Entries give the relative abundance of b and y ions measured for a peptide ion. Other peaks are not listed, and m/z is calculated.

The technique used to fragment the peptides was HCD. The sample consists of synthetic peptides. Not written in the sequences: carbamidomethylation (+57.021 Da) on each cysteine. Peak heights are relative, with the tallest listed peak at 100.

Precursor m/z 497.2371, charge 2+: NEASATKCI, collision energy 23
132.102 (5%) (y(1))
244.093 (83%) (b(2))
292.133 (14%) (y(2))
315.130 (32%) (b(3))
375.694 (1%) (y(7)++)
402.162 (8%) (b(4))
420.228 (10%) (y(3))
431.690 (7%) (b(8)++)
440.216 (2%) (y(8)++)
473.199 (2%) (b(5))
521.275 (16%) (y(4))
574.247 (2%) (b(6))
592.312 (23%) (y(5))
679.344 (63%) (y(6))
702.342 (3%) (b(7))
750.381 (100%) (y(7))
862.372 (10%) (b(8))
879.424 (2%) (y(8))

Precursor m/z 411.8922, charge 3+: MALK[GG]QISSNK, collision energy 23
147.113 (9%) (y(1))
203.085 (27%) (b(2))
218.114 (4%) (y(4)++)
261.156 (6%) (y(2))
274.656 (5%) (y(5)++)
279.657 (9%) (b(4)++)
316.169 (7%) (b(3))
338.685 (2%) (y(6)++)
343.686 (14%) (b(5)++)
348.188 (18%) (y(3))
400.228 (5%) (b(6)++)
435.220 (100%) (y(4))
443.744 (2%) (b(7)++)
459.754 (19%) (y(7)++)
516.296 (49%) (y(8)++)
544.282 (1%) (b(9)++)
548.304 (50%) (y(5))
551.814 (49%) (y(9)++)
558.307 (6%) (b(4))
676.362 (17%) (y(6))
686.365 (28%) (b(5))
799.449 (2%) (b(6))
918.500 (5%) (y(7))

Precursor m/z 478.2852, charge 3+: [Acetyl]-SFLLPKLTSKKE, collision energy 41
148.060 (9%) (y(1))
276.155 (57%) (y(2))
277.118 (16%) (b(2))
296.669 (2%) (y(5)++)
353.211 (4%) (y(6)++)
390.202 (9%) (b(3))
404.250 (15%) (y(3))
417.258 (25%) (y(7)++)
465.785 (100%) (y(8)++)
491.282 (23%) (y(4))
522.327 (20%) (y(9)++)
578.869 (3%) (y(10)++)
592.330 (42%) (y(5))
705.414 (66%) (y(6))
833.509 (32%) (y(7))
930.562 (38%) (y(8))
1043.646 (2%) (y(9))

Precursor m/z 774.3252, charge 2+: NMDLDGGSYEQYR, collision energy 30
175.119 (15%) (y(1))
246.091 (70%) (b(2))
338.182 (12%) (y(2))
361.118 (59%) (b(3))
466.241 (14%) (y(3))
474.202 (7%) (b(4))
595.283 (14%) (y(4))
758.347 (15%) (y(5))
845.379 (20%) (y(6))
902.400 (25%) (y(7))
959.422 (99%) (y(8))
1074.449 (100%) (y(9))
1187.533 (41%) (y(10))
1302.560 (65%) (y(11))

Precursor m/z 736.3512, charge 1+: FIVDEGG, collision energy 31
133.061 (3%) (y(2))
261.160 (100%) (b(2))
262.103 (8%) (y(3))
360.228 (9%) (b(3))
377.130 (9%) (y(4))
475.255 (12%) (b(4))
476.199 (8%) (y(5))
604.298 (3%) (b(5))

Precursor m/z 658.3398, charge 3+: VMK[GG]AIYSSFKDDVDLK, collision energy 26
147.113 (15%) (y(1))
231.116 (10%) (b(2))
260.197 (60%) (y(2))
473.254 (26%) (b(3))
474.292 (6%) (y(4))
533.774 (5%) (y(9)++)
544.291 (7%) (b(4))
577.290 (11%) (y(10)++)
589.319 (3%) (y(5))
635.337 (3%) (b(10)++)
657.375 (13%) (b(5))
658.822 (56%) (y(11)++)
704.346 (7%) (y(6))
715.364 (21%) (y(12)++)
750.883 (72%) (y(13)++)
820.439 (6%) (b(6))
832.441 (10%) (y(7))
857.411 (41%) (b(14)++)
871.952 (100%) (y(14)++)
913.953 (4%) (b(15)++)
937.472 (30%) (y(15)++)
979.509 (4%) (y(8))
1066.542 (4%) (y(9))
1141.571 (3%) (b(9))
1153.573 (7%) (y(10))
1316.637 (6%) (y(11))

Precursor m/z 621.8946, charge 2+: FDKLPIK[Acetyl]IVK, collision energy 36
147.113 (13%) (y(1))
246.181 (8%) (y(2))
263.103 (8%) (b(2))
359.265 (5%) (y(3))
370.257 (5%) (y(6)++)
391.198 (10%) (b(3))
442.766 (1%) (b(7)++)
490.847 (1%) (y(8)++)
504.282 (31%) (b(4))
529.371 (14%) (y(4))
642.455 (3%) (y(5))
714.419 (1%) (b(6))
739.508 (100%) (y(6))
852.592 (23%) (y(7))
884.524 (2%) (b(7))
980.687 (5%) (y(8))
1095.714 (2%) (y(9))

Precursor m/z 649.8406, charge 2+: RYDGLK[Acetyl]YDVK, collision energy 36
147.113 (35%) (y(1))
246.181 (37%) (y(2))
320.172 (3%) (b(2))
361.208 (4%) (y(3))
388.208 (5%) (b(6)++)
435.199 (26%) (b(3))
492.220 (4%) (b(4))
524.271 (5%) (y(4))
605.304 (18%) (b(5))
694.377 (2%) (y(5))
775.410 (30%) (b(6))
864.483 (2%) (y(7))
938.473 (8%) (b(7))
1053.500 (100%) (b(8))
1152.568 (5%) (b(9))

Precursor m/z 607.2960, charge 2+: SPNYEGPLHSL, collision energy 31
110.071 (79%) (imm H)
132.102 (12%) (y(1))
185.092 (57%) (b(2))
219.134 (20%) (y(2))
299.135 (22%) (b(3))
356.193 (80%) (y(3))
462.198 (28%) (b(4))
469.277 (5%) (y(4))
498.233 (22%) (b(9)++)
541.749 (10%) (b(10)++)
563.780 (45%) (y(10)++)
566.330 (33%) (y(5))
591.241 (19%) (b(5))
623.351 (100%) (y(6))
648.262 (10%) (b(6))
752.394 (62%) (y(7))
858.399 (22%) (b(8))
915.457 (67%) (y(8))
995.458 (10%) (b(9))
1029.500 (68%) (y(9))